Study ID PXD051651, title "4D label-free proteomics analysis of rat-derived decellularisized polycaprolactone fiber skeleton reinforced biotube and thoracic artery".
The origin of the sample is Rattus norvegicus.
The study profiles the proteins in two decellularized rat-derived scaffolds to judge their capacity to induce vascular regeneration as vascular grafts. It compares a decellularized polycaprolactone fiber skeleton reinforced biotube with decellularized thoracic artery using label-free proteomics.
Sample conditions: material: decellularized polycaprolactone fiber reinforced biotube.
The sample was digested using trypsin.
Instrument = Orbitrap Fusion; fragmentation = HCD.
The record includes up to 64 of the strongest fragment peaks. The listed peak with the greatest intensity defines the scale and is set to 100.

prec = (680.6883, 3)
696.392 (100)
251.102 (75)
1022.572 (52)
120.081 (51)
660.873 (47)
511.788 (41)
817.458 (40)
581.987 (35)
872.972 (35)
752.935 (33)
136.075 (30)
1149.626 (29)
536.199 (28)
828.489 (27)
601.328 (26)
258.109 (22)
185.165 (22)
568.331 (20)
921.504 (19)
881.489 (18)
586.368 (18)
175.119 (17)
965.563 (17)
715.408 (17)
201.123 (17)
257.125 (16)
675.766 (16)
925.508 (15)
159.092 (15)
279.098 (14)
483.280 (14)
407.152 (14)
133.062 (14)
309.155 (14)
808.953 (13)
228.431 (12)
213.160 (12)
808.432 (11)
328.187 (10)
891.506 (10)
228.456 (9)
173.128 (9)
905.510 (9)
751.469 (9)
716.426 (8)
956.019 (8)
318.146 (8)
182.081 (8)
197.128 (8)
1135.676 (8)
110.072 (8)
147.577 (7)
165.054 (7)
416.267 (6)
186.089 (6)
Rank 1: DYQEIAGQLGHLEAVLQR
P(correct): 0.99
Formula: C89H142N26O29
Explained intensity: 67%
Bonds covered: 13 of 17
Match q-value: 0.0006
Observed mass: 2039.043 Da
Order not shown by the fragments: D1-Y2, G7-Q8, A14-V15, L16-Q17
Annotated peaks:
ion	m/z
y1	175.119
y3	416.267
y5	586.368
y6	715.408
y7	828.489
y8	965.563
y8^2	483.280
y9	1022.572
y9^2	511.788
y10	1135.676
y10^2	568.331
y12^2	660.873
y13^2	696.392
y14^2	752.935
y15^2	817.458
y16^2	881.489
b2	279.098
b3	407.152
b4	536.199
y15-NH3^2	808.953
y16-NH3^2	872.972
a2	251.102
internal VL-CO	185.165
internal GQ	186.089
internal VL	213.160
internal AGQ	257.125
internal QE	258.109
imm. H	110.072
imm. Y	136.075